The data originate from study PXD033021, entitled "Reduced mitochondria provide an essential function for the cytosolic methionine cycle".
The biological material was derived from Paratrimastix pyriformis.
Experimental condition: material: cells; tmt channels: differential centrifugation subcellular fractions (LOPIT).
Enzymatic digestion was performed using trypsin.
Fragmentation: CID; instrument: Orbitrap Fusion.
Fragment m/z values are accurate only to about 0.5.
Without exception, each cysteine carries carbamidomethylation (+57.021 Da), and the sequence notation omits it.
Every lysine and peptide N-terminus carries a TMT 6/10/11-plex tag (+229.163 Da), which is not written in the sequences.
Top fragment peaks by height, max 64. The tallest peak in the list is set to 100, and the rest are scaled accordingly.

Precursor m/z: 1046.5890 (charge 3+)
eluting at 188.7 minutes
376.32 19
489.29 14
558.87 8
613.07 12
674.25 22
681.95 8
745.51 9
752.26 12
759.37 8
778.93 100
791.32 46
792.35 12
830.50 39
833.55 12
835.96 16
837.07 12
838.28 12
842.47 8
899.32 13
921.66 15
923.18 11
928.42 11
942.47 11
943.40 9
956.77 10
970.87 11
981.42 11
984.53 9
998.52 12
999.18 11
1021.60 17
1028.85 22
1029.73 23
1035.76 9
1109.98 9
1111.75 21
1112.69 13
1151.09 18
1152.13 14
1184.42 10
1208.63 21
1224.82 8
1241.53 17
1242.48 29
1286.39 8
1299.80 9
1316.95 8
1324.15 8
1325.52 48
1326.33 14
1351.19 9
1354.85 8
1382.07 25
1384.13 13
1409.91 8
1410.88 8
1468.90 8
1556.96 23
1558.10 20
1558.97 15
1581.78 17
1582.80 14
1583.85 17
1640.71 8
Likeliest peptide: VVAM(ox)IAPAILANFPGSVEQFYNALK
Confidence: confident
Calculated monoisotopic mass: 3136.7401 Da
Matched intensity: 49%
Bonds covered: 13 of 24
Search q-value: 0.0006
Precursor neutral mass: 3136.745 Da
Peak identities:
376.32 19 [y_1]
489.29 14 [y_2]
558.87 8 [none]
613.07 12 [none]
674.25 22 [y_4]
681.95 8 [none]
745.51 9 [none]
752.26 12 [none]
759.37 8 [b_5]
778.93 100 [b_13 2+]
791.32 46 [y_12 2+]
792.35 12 [none]
830.50 39 [b_6]
833.55 12 [none]
835.96 16 [none]
837.07 12 [none]
838.28 12 [none]
842.47 8 [none]
899.32 13 [none]
921.66 15 [none]
923.18 11 [none]
928.42 11 [none]
942.47 11 [none]
943.40 9 [none]
956.77 10 [none]
970.87 11 [none]
981.42 11 [none]
984.53 9 [y_6]
998.52 12 [b_8]
999.18 11 [none]
1021.60 17 [none]
1028.85 22 [none]
1029.73 23 [none]
1035.76 9 [none]
1109.98 9 [none]
1111.75 21 [b_9]
1112.69 13 [none]
1151.09 18 [b_20 2+]
1152.13 14 [none]
1184.42 10 [none]
1208.63 21 [none]
1224.82 8 [b_10]
1241.53 17 [y_8]
1242.48 29 [none]
1286.39 8 [none]
1299.80 9 [none]
1316.95 8 [none]
1324.15 8 [none]
1325.52 48 [b_23 2+]
1326.33 14 [none]
1351.19 9 [none]
1354.85 8 [none]
1382.07 25 [b_24 2+]
1384.13 13 [none]
1409.91 8 [b_12]
1410.88 8 [b_12 isotope]
1468.90 8 [none]
1556.96 23 [b_13]
1558.10 20 [b_13 isotope]
1558.97 15 [none]
1581.78 17 [y_12]
1582.80 14 [y_12 isotope]
1583.85 17 [none]
1640.71 8 [none]